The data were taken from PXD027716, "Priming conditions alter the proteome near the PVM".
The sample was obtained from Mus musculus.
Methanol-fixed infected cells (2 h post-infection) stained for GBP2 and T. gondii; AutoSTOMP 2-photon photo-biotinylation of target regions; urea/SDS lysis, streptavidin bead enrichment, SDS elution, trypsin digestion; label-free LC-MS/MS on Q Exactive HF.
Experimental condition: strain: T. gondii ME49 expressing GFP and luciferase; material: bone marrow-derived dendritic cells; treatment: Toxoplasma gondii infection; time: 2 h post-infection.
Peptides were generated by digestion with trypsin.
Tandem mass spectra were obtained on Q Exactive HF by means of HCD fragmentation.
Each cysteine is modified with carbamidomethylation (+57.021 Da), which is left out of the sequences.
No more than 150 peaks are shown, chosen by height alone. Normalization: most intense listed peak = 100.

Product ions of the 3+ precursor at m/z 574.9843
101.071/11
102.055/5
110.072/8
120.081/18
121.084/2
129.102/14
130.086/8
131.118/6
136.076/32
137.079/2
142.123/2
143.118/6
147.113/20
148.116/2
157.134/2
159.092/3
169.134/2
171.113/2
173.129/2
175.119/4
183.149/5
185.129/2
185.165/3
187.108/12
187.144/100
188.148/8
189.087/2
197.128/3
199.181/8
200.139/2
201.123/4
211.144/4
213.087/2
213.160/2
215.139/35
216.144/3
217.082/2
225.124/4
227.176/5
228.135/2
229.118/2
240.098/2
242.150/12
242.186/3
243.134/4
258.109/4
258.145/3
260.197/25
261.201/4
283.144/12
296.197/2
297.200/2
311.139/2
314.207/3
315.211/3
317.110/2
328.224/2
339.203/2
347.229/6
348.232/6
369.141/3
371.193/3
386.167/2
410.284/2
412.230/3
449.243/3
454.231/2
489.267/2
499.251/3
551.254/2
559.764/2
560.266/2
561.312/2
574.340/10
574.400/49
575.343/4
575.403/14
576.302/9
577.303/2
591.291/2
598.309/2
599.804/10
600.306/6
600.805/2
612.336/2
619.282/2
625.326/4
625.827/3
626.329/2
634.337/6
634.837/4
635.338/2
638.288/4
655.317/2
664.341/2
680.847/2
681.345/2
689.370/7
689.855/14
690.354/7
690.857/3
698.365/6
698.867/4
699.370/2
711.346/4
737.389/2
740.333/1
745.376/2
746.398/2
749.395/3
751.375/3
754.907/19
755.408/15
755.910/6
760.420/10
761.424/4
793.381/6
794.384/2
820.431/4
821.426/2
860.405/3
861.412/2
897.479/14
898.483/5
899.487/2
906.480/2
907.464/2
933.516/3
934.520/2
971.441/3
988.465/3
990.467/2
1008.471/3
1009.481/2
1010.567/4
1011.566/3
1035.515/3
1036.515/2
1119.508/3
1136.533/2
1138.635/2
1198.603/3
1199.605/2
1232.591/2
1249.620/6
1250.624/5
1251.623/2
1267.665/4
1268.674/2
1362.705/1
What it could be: {"TLLQEQLHALSNDIK": "99%"}
Calculated monoisotopic mass: 1721.9312 Da
Mass error: -0.1 ppm
Cleavages seen: 9 of 14
Protein: WD repeat-containing protein 11 (Wdr11, Q8K1X1)
Position in protein: 884-898
Species: Mus musculus
Residues whose order the peaks leave open: T1-L2, E5-Q6, A9-S11, N12-D13
Fragment ions:
- immonium Q, 101.071
- immonium E, 102.055
- immonium H, 110.072
- y(1)-H2O, 129.102
- y(1)-NH3, 130.086
- y(1), 147.113
- y(1)+i, 148.116
- internal AL-CO, 157.134
- internal LS-CO, 173.129
- internal AL, 185.129
- a(2), 187.144
- a(2)+i, 188.148
- b(2)-H2O, 197.128
- internal LL-CO, 199.181
- internal LS, 201.123
- b(2), 215.139
- b(2)+i, 216.144
- internal LL, 227.176
- internal DI, 229.118
- internal QE-H2O, 240.098
- internal LQ, 242.150
- y(2)-H2O, 242.186
- internal QE, 258.109
- y(2), 260.197
- y(2)+i, 261.201
- internal SND, 317.110
- b(3), 328.224
- internal LQE, 371.193
- internal QEQ, 386.167
- y(8)^2, 449.243
- y(4), 489.267
- internal LQEQ, 499.251
- y(11)-H2O^2, 625.326
- y(11)-H2O^2+i, 625.827
- y(11)-H2O^2+2i, 626.329
- y(11)^2, 634.337
- y(11)^2+i, 634.837
- y(11)^2+2i, 635.338
- y(12)-NH3^2, 689.855
- y(12)-NH3^2+i, 690.354
- y(12)-NH3^2+2i, 690.857
- y(12)^2, 698.365
- y(12)^2+i, 698.867
- y(12)^2+2i, 699.370
- y(13)-NH3^2, 746.398
- y(13)^2, 754.907
- y(13)^2+i, 755.408
- y(13)^2+2i, 755.910
- y(7), 760.420
- y(7)+i, 761.424
- y(8), 897.479
- y(8)+i, 898.483
- y(8)+2i, 899.487
- y(9), 1010.567
- y(9)+i, 1011.566
- y(11), 1267.665
- y(11)+i, 1268.674